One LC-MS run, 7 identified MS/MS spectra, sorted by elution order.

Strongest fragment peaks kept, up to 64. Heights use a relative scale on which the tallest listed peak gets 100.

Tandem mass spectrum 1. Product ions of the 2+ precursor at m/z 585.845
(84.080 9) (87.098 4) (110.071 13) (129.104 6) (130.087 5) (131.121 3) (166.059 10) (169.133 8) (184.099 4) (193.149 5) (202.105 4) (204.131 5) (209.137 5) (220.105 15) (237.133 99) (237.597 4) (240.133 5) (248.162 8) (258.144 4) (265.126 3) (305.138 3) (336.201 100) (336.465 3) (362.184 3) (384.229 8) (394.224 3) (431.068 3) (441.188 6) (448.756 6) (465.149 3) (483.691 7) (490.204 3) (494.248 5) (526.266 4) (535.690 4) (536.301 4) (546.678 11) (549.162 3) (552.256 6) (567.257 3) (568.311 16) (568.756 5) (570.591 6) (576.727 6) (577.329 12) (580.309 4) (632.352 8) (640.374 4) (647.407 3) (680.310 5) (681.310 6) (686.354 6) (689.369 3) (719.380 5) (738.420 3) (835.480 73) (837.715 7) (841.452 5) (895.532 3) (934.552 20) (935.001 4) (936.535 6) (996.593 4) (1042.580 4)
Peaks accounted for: 204.131 y2; 526.266 y6; 738.420 y8; 835.480 y9; 934.552 y10; 536.301 y11^2+; 237.133 b2; 336.201 b3; 448.756 b9^2+; 130.087 y1-NH3; 258.144 y3-NH3; 209.137 a2; 577.329 parent-NH3^2+; 84.080 Imm-K-NH3; 110.071 Imm-H
Proposed sequence: VHVPVIGGHAGK
Match confidence: 90%
Intensity explained: 58% | Species: Equus caballus | Observed mass: 1169.675 Da

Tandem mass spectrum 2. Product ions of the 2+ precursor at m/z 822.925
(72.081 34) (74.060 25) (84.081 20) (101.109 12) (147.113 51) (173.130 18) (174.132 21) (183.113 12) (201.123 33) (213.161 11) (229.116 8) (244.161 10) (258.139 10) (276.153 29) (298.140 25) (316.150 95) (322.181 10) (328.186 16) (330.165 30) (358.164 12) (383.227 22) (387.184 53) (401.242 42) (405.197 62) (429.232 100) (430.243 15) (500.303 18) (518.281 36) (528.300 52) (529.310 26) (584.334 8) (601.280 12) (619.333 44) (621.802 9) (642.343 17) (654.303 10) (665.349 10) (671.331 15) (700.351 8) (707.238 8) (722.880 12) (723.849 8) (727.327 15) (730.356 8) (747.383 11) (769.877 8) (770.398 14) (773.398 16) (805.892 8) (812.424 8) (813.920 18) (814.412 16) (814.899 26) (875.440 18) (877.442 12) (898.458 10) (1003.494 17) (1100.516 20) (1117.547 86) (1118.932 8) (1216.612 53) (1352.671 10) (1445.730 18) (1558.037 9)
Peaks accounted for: 147.113 y1; 276.153 y2; 405.197 y3; 518.281 y4; 619.333 y5; 747.383 y6; 875.440 y7; 1003.494 y8; 1117.547 y9; 1216.612 y10; 665.349 y11^2+; 773.398 y13^2+; 201.123 b2; 316.150 b3; 429.232 b4; 528.300 b5; 642.343 b6; 770.398 b7; 898.458 b8; 387.184 y3-H2O; 730.356 y6-NH3; 1100.516 y9-NH3; 183.113 b2-H2O; 298.140 b3-H2O; 1352.671 b12-NH3; 173.130 a2; 500.303 a5; 813.920 parent-H2O^2+; 814.412 parent-NH3^2+; 213.161 int. LV; 229.116 int. DL; 328.186 int. DLV; 330.165 int. TDL; 72.081 Imm-V; 74.060 Imm-T; 84.081 Imm-K-NH3
Proposed sequence: VTDLVNQQQTLEEK
Match confidence: 99%
Intensity explained: 74% | Species: Equus caballus | Observed mass: 1643.835 Da

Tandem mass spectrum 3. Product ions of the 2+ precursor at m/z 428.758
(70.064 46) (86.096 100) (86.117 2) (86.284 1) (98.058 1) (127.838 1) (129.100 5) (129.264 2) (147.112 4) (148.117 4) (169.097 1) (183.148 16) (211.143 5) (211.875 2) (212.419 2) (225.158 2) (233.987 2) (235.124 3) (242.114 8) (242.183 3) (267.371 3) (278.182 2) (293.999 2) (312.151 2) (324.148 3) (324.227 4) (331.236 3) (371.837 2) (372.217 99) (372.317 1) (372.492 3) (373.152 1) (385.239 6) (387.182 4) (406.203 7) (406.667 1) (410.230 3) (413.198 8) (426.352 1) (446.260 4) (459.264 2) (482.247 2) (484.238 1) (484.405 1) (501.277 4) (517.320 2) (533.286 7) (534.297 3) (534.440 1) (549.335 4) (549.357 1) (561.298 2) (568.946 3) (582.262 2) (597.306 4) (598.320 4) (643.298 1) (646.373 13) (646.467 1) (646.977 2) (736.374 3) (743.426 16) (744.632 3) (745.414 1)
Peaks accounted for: 147.112 y1; 331.236 y3; 446.260 y4; 533.286 y5; 646.373 y6; 743.426 y7; 372.217 y7^2+; 211.143 b2; 324.227 b3; 242.183 y2-H2O; 183.148 a2; 413.198 int. PLSD; 484.238 int. PLSDA; 70.064 Imm-P; 86.096 Imm-L/I
Proposed sequence: LPLSDALK
Match confidence: 99%
Intensity explained: 73% | Observed mass: 855.501 Da

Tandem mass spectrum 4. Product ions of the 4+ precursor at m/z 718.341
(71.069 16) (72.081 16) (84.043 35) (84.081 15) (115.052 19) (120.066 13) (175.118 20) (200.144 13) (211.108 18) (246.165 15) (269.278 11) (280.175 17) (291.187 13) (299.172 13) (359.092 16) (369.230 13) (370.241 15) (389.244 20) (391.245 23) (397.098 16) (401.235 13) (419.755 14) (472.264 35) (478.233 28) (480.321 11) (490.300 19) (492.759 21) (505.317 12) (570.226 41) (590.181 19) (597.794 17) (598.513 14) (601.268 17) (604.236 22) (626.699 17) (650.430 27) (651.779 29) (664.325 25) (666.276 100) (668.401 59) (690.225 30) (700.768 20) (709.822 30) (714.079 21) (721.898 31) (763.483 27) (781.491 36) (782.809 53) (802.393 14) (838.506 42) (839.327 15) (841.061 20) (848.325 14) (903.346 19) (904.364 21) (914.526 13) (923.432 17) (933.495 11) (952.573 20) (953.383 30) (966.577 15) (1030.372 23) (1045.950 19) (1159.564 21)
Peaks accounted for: 175.118 y1; 478.233 y4; 700.768 y11^2+; 839.327 y13^2+; 903.346 y14^2+; 480.321 b4; 291.187 b5^2+; 668.401 b6; 781.491 b7; 391.245 b7^2+; 838.506 b8; 419.755 b8^2+; 966.577 b9; 848.325 y7-H2O; 763.483 b7-H2O; 714.079 parent-NH3^4+; 72.081 Imm-V; 84.043 Imm-E-H2O
Proposed sequence: IRPITSIGQVQNYMEHHC[+57.0215]NNSTDR
Match confidence: 90%
Intensity explained: 30% | Species: Equus caballus | Observed mass: 2869.335 Da

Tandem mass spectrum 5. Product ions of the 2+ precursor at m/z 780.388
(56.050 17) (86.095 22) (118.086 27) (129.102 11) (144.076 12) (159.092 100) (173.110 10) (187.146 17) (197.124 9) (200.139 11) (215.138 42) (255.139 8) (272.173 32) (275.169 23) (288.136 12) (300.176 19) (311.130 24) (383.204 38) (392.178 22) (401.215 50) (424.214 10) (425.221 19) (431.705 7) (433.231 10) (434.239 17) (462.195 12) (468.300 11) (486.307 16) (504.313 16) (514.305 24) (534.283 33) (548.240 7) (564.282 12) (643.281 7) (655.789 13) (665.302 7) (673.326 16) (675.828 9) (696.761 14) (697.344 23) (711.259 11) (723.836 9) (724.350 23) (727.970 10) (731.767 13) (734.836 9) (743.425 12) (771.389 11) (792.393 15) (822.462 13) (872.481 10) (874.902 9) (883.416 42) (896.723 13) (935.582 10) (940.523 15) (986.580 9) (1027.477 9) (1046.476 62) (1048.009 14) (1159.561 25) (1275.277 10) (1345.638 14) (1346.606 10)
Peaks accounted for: 275.169 y2; 534.283 y5; 697.344 y6; 883.416 y8; 1046.476 y9; 1159.561 y10; 1345.638 y11; 673.326 y11^2+; 723.836 y12^2+; 215.138 b2; 401.215 b3; 514.305 b4; 792.393 b6; 129.102 y1-H2O; 383.204 b3-H2O; 187.146 a2; 486.307 a4; 771.389 parent-H2O^2+; 392.178 int. IYD; 564.282 int. TWIY; 86.095 Imm-L/I; 159.092 Imm-W
Proposed sequence: ITWIYDAYTGTQK
Match confidence: 99%
Intensity explained: 54% | Species: Equus caballus | Observed mass: 1558.761 Da

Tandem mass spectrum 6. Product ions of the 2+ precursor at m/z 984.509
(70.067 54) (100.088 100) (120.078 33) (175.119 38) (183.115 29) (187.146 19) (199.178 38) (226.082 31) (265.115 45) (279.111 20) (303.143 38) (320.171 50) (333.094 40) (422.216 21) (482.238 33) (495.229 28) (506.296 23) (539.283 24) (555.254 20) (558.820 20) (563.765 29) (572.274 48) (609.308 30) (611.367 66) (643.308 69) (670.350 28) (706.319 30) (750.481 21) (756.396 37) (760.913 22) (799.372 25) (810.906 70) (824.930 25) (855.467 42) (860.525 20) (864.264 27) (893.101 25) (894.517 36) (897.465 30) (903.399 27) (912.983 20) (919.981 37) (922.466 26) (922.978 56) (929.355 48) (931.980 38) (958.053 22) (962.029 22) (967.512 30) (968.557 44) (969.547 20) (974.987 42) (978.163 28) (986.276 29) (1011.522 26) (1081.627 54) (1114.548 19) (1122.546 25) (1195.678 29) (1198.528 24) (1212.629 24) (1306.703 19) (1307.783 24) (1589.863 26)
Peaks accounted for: 175.119 y1; 572.274 y5; 643.308 y6; 756.396 y7; 855.467 y8; 968.557 y9; 1081.627 y10; 279.111 b2; 1212.629 b11; 555.254 y5-NH3; 706.319 b7-H2O; 70.067 Imm-P; 120.078 Imm-F
Proposed sequence: FMTSGLSYILVIAPGNER
Match confidence: 90%
Intensity explained: 24% | Species: Equus caballus | Observed mass: 1967.003 Da

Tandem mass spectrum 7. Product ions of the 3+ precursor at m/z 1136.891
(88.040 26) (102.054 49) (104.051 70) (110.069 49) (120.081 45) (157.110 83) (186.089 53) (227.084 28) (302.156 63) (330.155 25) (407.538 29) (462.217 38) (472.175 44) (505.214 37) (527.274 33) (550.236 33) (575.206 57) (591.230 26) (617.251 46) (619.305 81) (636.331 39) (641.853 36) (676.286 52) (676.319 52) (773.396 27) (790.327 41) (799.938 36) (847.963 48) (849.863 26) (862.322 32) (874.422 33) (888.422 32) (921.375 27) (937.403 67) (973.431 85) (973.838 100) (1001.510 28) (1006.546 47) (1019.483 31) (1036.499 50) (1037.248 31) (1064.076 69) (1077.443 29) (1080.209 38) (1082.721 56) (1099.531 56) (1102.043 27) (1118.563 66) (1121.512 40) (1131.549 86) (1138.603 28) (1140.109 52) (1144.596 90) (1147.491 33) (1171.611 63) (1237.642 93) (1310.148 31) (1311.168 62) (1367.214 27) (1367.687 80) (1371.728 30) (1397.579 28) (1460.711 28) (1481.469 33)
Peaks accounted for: 636.331 y5; 773.396 y6; 888.422 y7; 1001.510 y8; 1171.611 y10; 1371.728 y12; 799.938 y14^2+; 1310.148 y23^2+; 1367.214 y24^2+; 302.156 b3; 676.286 b6; 790.327 b7; 937.403 b8; 619.305 y5-NH3; 847.963 y15-NH3^2+; 505.214 int. GWNF; 88.040 Imm-D; 102.054 Imm-E; 104.051 Imm-M; 110.069 Imm-H; 120.081 Imm-F
Proposed sequence: IGMMGWNFGQFEEGILNISLAVLDHSLNFR
Match confidence: 90%
Intensity explained: 32% | Species: Equus caballus | Observed mass: 3407.651 Da

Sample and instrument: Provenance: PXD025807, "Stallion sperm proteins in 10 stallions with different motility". Material from Equus caballus was analysed. Cleaved with trypsin. The method of fragmentation was CID.